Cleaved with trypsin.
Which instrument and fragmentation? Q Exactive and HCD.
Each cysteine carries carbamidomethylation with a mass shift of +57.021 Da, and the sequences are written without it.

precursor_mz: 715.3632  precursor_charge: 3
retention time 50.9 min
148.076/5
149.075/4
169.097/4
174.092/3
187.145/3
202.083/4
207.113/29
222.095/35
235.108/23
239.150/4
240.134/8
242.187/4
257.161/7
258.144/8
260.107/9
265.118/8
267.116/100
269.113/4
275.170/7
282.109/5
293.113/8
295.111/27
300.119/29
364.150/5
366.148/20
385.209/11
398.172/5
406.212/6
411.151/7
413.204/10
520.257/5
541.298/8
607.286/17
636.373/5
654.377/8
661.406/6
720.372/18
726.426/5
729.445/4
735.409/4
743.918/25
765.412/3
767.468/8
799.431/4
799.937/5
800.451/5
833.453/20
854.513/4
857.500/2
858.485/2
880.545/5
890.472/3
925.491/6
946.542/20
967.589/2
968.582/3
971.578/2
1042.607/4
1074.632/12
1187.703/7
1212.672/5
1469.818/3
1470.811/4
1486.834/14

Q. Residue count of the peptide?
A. Residue count: 18.

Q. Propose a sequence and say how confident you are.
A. MYAYEPSDIKLLLSNMQK
Probability: 99%
Alternative assignments: -

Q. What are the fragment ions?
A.
- SN internal, 202.083
- YA-CO internal, 207.113
- YA internal, 235.108
- IK internal, 242.187
- y2-H2O, 257.161
- y2-NH3, 258.144
- MQ internal, 260.107
- YE-CO internal, 265.118
- a2, 267.116
- y2, 275.170
- PSD-H2O internal, 282.109
- YE internal, 293.113
- b2, 295.111
- PSD internal, 300.119
- AYE internal, 364.150
- b3, 366.148
- YAY internal, 398.172
- y3, 406.212
- PSDI internal, 413.204
- y4, 520.257
- PSDIK internal, 541.298
- y5, 607.286
- PSDIKL internal, 654.377
- y6, 720.372
- y13-NH3++, 735.409
- y13++, 743.918
- y14-H2O++, 799.431
- y14-H2O++ M+1, 799.937
- y7, 833.453
- y16++, 925.491
- y8, 946.542
- y9, 1074.632
- y13, 1486.834

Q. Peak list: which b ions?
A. b2 and b3.

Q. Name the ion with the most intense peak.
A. m/z 267.116 = a2; the first 2 residues (MY), charge 1+, minus CO.